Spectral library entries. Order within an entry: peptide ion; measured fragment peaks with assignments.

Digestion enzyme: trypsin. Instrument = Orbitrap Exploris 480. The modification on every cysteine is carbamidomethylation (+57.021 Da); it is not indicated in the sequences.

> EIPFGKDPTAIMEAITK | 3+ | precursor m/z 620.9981
116.0705 7 y2-NH3++
120.0654 22
120.0807 31 Imm-F
129.1022 40 y1-H2O+
130.0860 7 y1-NH3+
136.0756 100
147.1126 13 y1+
150.0582 8
157.0969 10
157.1334 23
159.0916 10
175.1189 8
185.1285 41
197.1285 20
199.1806 10
201.1235 12
215.1392 97 a2+
217.1337 24
221.0954 9
225.1236 8 b2-H2O+
227.1755 13
229.1183 8
233.1650 17
243.1343 19 b2+
245.0773 14
245.1292 13
246.1566 9
249.1603 16
251.1031 19
257.1239 10
258.1606 45
259.1222 7
261.1600 42
272.0879 10
272.1236 9
279.0982 7
283.1270 13
283.1475 7
286.1555 71
290.0986 24
311.1394 9
332.1272 7 internal-MEA
334.1775 8
344.1446 8
348.1912 8
358.1613 11
361.2442 7 y3+
374.2437 14
375.1872 10
380.1445 12
392.1813 13
399.2391 11
400.2421 18
401.1664 8
403.1816 11
430.2442 10 internal-PFGK
432.2813 13 y4+
436.2300 8
445.2115 7 internal-AIME
448.2187 14 internal-FGKD
488.2843 10
495.3140 21
527.2603 11
539.2504 9
545.2714 25 internal-PFGKD
549.3152 13
550.2498 11
559.3197 20
561.3248 20 y5+
630.3575 65
664.3419 17
692.3642 71 y6+
725.3600 12
729.4249 71
743.3689 11
773.5162 8
779.3676 42
785.5151 9
786.4150 8
796.3975 15
805.4497 28 y7+
814.4087 34
842.5086 26
876.4866 27 y8+
888.5391 16
892.4509 27
899.4996 10
927.4955 15
971.5496 7
1001.6243 17
1055.5126 19
1074.5859 63 y10+
1086.5790 22
1126.5520 10
1187.5796 9
1189.6108 26 y11+
1374.7268 28 y13+
1521.7976 21 y14+
1600.8389 10 y15-H2O+
1618.8486 59 y15+
Chance of being right: 0.99